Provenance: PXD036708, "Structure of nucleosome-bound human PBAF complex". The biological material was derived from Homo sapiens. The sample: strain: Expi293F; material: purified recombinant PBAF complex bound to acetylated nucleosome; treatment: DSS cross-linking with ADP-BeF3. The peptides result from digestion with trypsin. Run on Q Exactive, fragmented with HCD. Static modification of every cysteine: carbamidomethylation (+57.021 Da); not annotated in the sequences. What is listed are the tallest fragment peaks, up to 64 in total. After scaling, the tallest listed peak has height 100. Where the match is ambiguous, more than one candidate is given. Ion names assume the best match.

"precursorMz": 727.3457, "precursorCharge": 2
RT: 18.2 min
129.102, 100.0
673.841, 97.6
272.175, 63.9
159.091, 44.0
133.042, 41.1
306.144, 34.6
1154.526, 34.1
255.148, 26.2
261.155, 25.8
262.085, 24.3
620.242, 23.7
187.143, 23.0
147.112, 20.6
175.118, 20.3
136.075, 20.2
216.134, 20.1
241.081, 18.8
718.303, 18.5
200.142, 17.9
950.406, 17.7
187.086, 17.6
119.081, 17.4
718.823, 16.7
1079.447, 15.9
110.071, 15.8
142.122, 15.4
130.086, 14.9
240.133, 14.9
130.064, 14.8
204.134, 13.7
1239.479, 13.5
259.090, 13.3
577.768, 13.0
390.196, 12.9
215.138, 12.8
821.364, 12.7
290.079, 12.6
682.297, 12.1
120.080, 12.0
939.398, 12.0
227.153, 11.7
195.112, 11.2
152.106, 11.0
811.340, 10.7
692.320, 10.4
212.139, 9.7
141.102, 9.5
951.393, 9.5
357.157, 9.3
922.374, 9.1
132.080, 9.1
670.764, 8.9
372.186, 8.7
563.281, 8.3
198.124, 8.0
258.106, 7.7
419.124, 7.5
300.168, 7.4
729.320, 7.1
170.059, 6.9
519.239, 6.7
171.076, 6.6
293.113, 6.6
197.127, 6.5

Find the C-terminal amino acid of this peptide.
Residue: lysine (K).

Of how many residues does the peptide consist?
Its length is 12 residues.

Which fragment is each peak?
y1 +K = 147.112, y2 +G = 204.134, y3 +G = 261.155, y4 +E = 390.196, y5 +E = 519.239, y6 +Y = 682.297, y7 +E = 811.340, y8 +Q = 939.398, y10 +SK = 1154.526, y10²⁺ = 577.768, b2 +WI = 300.168, y1-H2O = 129.102, y1-NH3 = 130.086, y4-H2O = 372.186, y8-NH3 = 922.374, a2 = 272.175, Y immonium = 136.075, W immonium = 159.091

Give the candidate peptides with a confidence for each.
WISKQEYEEGGK
Reliability: 0.99

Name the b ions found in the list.
b2.

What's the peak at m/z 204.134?
At m/z 204.134 the ion is y2, which denotes the last 2 residues (GK), charge 1+.

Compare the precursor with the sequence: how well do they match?
Compared with the calculated m/z (727.3515), the error amounts to -8.0 ppm.

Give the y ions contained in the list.
y1, y2, y3, y4, y5, y6, y7, y8 and y10.